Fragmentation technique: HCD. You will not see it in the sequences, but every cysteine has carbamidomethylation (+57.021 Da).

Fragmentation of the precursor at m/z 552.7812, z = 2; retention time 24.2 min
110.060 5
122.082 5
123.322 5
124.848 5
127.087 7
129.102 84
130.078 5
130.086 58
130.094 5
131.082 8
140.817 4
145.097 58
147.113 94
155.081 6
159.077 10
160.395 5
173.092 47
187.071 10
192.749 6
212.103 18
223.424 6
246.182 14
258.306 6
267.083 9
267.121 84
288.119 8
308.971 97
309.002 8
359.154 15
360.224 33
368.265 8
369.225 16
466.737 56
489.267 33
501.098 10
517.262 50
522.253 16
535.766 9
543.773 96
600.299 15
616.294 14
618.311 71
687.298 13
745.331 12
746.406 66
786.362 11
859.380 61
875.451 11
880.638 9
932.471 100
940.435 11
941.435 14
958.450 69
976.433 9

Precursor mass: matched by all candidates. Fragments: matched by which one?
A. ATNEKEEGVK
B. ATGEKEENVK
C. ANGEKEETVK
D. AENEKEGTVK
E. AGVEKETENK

B (ATGEKEENVK). Matched b and y ions stand at 8 for A, 16 for B, 5 for C, 5 for D and 3 for E.

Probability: 0.99
Explained peaks:
129.102 → y1-H2O
130.086 → y1-NH3
131.082 → int. TG-CO
145.097 → a2
147.113 → y1
155.081 → b2-H2O
159.077 → int. TG
173.092 → b2
187.071 → int. GE
212.103 → b3-H2O
246.182 → y2
288.119 → int. TGE
359.154 → b4
360.224 → y3
466.737 → y8(2+)
489.267 → y4
517.262 → y9(2+)
543.773 → parent-H2O(2+)
600.299 → y5-H2O
616.294 → b6
618.311 → y5
745.331 → b7
746.406 → y6
859.380 → b8
875.451 → y7
932.471 → y8
940.435 → b9-H2O
958.450 → b9